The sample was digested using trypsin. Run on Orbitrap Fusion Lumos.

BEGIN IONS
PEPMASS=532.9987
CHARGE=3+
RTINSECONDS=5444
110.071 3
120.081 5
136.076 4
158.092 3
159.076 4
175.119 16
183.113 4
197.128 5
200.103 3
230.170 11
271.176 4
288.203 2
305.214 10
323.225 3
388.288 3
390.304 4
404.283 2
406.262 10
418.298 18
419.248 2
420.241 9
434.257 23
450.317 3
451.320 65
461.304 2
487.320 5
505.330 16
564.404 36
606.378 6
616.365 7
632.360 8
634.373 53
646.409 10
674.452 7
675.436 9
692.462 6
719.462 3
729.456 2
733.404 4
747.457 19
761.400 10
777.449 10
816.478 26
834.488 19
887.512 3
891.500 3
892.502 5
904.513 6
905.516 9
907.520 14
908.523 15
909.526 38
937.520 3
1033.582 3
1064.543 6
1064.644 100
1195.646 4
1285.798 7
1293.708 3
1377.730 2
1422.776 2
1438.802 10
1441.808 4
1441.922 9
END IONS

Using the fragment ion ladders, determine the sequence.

The precursor, m/z 532.9987 with charge state 3+, has neutral mass 1595.974 Da.

y ladder (C-terminus first), start = water + proton (19.018):
y1 451.320: +432.302 = K(+304.21)
y2 564.404: +113.084 = L/I
y3 692.462: +128.058 = Q
Going from the last y ion to the whole peptide (MH+): 904.52 = a gap of unknown composition

b series | from N-terminus | start H+ (1.007):
b1 418.298: +417.291 = L/I with the terminal +304.21
b2 505.330: +87.032 = S
b3 634.373: +129.043 = E
b4 747.457: +113.084 = L/I
b5 834.488: +87.031 = S
b7 1033.582: +199.094 = a mass that would fit A + Q
MH+ minus water minus the last b ion: 545.39 = a mass that would fit K(+304.21) + L/I

From b 834.488, y 692.462 and the neutral mass: 71.04 = A

[+304.2071]-LSELSAQLK[+304.2071] is the matched peptide, and its calculated mass is 1595.974 Da. Note that the steps do not separate L from I.

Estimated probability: 0.99
Assigned peaks: {"y1+ +K[+304.2071]": 451.32, "y2+ +L": 564.40, "y3+ +Q": 692.46, "b1+ +[+304.2071]-L": 418.30, "b2+ +S": 505.33, "b3+ +E": 634.37, "b4+ +L": 747.46, "b5+ +S": 834.49, "b7+ +AQ": 1033.58, "y3-H2O+": 674.45, "y3-NH3+": 675.44, "b2-H2O+": 487.32, "b3-H2O+": 616.37, "b5-H2O+": 816.48, "b6-H2O+": 887.51, "a1+": 390.30, "a3+": 606.38, "a4+": 719.46, "int(SA)": 159.08, "int(AQ)": 200.10, "cleaved tag": 305.21}